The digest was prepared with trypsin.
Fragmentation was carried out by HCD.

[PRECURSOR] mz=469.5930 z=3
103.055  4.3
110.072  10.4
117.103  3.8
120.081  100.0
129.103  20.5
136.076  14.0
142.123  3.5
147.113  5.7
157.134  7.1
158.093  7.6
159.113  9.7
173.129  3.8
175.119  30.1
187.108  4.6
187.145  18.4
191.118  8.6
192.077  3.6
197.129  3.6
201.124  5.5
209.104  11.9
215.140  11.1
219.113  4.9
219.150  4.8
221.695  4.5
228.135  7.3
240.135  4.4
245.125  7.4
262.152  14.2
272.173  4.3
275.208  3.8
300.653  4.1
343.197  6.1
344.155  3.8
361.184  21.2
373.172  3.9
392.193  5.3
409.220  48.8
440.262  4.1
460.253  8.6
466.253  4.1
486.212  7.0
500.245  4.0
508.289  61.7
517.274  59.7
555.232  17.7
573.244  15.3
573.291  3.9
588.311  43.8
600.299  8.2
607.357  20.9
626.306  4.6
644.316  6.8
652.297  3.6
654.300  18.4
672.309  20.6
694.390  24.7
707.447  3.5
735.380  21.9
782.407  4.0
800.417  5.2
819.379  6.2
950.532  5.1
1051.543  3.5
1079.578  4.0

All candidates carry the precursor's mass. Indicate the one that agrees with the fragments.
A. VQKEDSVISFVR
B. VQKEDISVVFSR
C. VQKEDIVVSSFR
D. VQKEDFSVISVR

VQKEDISVVFSR, choice B. In terms of matched b and y ions, the counts are 6 for A, 11 for B, 7 for C and 5 for D.

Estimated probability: 99%
Fragment ions: 120.081 F immonium, 508.289 y4, 517.274 y9-H2O(2+), 409.220 y3, 175.119 y1, 694.390 y6, 607.357 y5, 262.152 y2, 159.113 int. SV-CO, 600.299 b5, 158.093 y1-NH3, 245.125 y2-NH3, 228.135 b2, 201.124 int. IS, 392.193 y3-NH3, 800.417 b7, 187.108 int. SV, 300.653 b5(2+), 782.407 b7-H2O, 373.172 int. KED, 173.129 int. IS-CO, 1051.543 y9